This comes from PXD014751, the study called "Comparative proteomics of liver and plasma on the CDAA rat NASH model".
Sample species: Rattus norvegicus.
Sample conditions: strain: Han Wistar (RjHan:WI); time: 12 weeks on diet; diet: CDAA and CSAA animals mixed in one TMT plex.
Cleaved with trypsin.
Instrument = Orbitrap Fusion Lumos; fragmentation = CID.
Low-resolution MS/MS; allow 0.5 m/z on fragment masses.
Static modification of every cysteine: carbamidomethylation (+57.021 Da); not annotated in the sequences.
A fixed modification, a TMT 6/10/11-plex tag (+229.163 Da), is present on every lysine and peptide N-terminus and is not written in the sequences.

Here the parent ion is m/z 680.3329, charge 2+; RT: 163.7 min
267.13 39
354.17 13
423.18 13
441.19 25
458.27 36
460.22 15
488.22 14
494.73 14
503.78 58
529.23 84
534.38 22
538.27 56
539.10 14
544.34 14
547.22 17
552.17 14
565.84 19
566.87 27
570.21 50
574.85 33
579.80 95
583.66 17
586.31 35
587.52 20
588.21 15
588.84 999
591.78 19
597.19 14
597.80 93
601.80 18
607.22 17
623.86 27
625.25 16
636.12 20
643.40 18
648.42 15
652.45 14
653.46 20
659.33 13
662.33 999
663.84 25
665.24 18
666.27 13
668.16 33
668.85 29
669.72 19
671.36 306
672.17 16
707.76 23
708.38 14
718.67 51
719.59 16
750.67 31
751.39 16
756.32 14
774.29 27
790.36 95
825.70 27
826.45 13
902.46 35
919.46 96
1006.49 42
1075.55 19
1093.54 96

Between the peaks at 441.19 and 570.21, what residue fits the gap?
Gap of 129.02 observed, consistent with residue mass 129.04 for glutamate (E).

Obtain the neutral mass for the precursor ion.
1358.651 Da, where the mass equals 2 times (m/z − 1.00728).

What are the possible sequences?
1. EVQGFESSTF - 99%

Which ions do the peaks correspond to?
671.36 is precursor-H2O++ | 1093.54 is b8 | 919.46 is b6 | 790.36 is b5 | 570.21 is y5 | 1006.49 is b7 | 267.13 is y2 | 458.27 is b2 | 586.31 is b3 | 774.29 is y7 | 441.19 is y4

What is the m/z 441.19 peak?
You are looking at y4 at m/z 441.19, which corresponds to the last 4 residues (SSTF), charge 1+.

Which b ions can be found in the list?
b2, b3, b5, b6, b7 and b8.

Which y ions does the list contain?
y2, y4, y5 and y7.